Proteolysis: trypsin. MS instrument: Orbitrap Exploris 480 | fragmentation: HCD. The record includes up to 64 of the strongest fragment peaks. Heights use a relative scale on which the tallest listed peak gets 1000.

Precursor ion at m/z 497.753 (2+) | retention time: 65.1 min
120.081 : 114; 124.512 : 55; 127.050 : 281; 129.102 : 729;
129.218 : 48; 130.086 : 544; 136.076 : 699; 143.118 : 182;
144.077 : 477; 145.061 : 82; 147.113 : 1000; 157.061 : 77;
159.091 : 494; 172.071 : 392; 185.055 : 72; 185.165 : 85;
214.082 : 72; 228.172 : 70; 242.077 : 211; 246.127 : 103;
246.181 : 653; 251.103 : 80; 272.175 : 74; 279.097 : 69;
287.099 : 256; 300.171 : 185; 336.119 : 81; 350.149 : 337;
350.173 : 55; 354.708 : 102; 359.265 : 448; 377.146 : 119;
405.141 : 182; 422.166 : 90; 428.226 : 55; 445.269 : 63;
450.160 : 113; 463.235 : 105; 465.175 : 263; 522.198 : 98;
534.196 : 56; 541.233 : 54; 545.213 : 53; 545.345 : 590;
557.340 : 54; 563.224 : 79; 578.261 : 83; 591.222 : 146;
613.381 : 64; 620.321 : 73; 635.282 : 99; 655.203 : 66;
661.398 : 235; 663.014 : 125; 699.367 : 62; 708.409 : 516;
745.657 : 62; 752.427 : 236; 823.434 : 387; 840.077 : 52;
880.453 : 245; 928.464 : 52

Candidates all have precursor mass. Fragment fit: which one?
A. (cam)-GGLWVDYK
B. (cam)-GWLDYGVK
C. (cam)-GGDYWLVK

Which one? C, (cam)-GGDYWLVK. b and y ions matched: 4 for A, 3 for B and 11 for C.

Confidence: probable
Peaks accounted for: 147.113: y1, 129.102: y1-H2O, 136.076: imm. Y, 246.181: y2, 545.345: y4, 130.086: y1-NH3, 708.409: y5, 159.091: imm. W, 144.077: a2, 359.265: y3, 172.071: b2, 823.434: y6, 350.149: YW internal, 465.175: DYW internal, 287.099: b3, 880.453: y7, 300.171: WL internal, 450.160: b4, 463.235: YWL internal, 354.708: y5++, 522.198: GDYW internal, 422.166: a4, 578.261: DYWL internal, 336.119: GDY internal, 251.103: DY-CO internal, 272.175: WL-CO internal, 228.172: y2-H2O, 279.097: DY internal